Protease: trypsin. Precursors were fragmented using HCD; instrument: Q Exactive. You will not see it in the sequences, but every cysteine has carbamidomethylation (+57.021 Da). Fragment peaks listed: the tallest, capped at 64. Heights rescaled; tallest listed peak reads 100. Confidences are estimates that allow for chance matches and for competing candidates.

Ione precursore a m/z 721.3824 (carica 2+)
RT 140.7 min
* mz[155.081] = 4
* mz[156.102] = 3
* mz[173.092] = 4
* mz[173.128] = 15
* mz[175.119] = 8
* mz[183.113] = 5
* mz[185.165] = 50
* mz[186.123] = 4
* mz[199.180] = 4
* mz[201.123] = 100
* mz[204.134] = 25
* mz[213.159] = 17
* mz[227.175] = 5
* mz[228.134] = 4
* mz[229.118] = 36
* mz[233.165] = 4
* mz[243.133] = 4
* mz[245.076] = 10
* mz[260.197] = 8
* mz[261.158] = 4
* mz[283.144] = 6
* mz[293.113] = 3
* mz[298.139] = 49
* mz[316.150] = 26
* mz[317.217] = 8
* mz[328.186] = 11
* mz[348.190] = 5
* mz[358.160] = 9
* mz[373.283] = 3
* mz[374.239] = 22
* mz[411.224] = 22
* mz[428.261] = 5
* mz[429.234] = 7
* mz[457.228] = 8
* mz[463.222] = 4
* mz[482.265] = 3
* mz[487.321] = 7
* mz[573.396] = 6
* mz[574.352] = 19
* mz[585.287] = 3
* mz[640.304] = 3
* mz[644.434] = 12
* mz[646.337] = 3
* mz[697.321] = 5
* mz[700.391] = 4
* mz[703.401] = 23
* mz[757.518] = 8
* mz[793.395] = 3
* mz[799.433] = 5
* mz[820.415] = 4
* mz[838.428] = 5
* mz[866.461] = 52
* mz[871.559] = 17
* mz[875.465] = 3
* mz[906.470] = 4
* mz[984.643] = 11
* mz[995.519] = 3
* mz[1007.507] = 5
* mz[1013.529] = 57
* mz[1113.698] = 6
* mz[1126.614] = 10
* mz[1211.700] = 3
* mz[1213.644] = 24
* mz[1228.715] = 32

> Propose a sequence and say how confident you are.
DISLFYESLGIGK, almost certain

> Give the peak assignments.
186.123 (y2-18); 201.123 (a2); 204.134 (y2); 228.134 (internal GIG); 229.118 (b2); 233.165 (internal LF-28); 261.158 (internal LF); 293.113 (internal YE); 298.139 (b3-18); 316.150 (b3); 317.217 (y3); 348.190 (internal SLF); 374.239 (y4); 411.224 (b4-18); 429.234 (b4); 487.321 (y5); 574.352 (y6); 703.401 (y7); 866.461 (y8); 995.519 (y9-18); 1013.529 (y9); 1126.614 (y10); 1213.644 (y11)

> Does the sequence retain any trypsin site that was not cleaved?
Count: 0.

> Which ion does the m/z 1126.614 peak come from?
The ion y10 accounts for m/z 1126.614: the last 10 residues (LFYESLGIGK), charge 1+.

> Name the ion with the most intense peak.
The peak at m/z 201.123 comes from a2, that is, the first 2 residues (DI), charge 1+, minus CO.

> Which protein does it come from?
Sulfurtransferase (rhdA2, O67668), residues 231 to 243.